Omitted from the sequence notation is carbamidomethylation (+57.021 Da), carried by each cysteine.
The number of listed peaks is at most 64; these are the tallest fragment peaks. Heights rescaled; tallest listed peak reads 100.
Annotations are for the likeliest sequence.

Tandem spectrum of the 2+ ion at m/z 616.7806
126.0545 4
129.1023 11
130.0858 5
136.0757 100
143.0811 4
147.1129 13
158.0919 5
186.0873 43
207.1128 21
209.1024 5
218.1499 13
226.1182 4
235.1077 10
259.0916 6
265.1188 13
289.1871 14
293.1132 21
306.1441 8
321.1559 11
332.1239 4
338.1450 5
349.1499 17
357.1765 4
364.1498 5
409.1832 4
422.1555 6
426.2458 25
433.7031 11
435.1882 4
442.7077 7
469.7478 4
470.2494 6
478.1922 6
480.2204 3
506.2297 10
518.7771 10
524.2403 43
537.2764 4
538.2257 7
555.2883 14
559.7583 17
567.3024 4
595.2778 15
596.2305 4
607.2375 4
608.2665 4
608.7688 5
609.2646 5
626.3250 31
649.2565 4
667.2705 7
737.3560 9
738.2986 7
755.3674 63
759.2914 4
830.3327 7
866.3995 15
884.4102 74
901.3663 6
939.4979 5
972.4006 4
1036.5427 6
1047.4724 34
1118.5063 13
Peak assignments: y1 at 147.1129 | y2 at 218.1499 | y3 at 289.1871 | y4 at 426.2458 | y5 at 555.2883 | y6 at 626.3250 | y7 at 755.3674 | y8 at 884.4102 | y8^2 at 442.7077 | y9 at 1047.4724 | y9^2 at 524.2403 | y10 at 1118.5063 | y10^2 at 559.7583 | b2 at 186.0873 | b3 at 349.1499 | b4 at 478.1922 | b5 at 607.2375 | y1-H2O at 129.1023 | y1-NH3 at 130.0858 | y5-H2O at 537.2764 | y7-H2O at 737.3560 | y8-H2O at 866.3995 | y8-H2O^2 at 433.7031 | a2 at 158.0919 | a3 at 321.1559 | p-NH3^2 at 608.2665 | internal AA at 143.0811 | internal AY-CO at 207.1128 | internal HA at 209.1024 | internal AY at 235.1077 | internal EE at 259.0916 | internal YE-CO at 265.1188 | internal YE at 293.1132 | internal AEH at 338.1450 | internal AYE at 364.1498 | internal AEHA at 409.1832 | internal YEE at 422.1555 | imm(Y) at 136.0757 | p-NH3^2 13C at 608.7688
Best match: [Carbamyl]-AAYEEAEHAAK [highly likely, 90%]
Modified residues: carbamylation on the N-terminus | Molecular formula: C52H77N15O20 | Calculated monoisotopic mass: 1231.5469 Da | Mass error: -0.2 ppm | Cleavages seen: 10 of 10 | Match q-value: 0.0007 | Order taken from the database: none

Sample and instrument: Sample conditions: organism: human gut microbiota; material: fecal microbes (stool). Proteins were digested with trypsin. The instrument was Orbitrap Fusion, and the fragmentation method was HCD.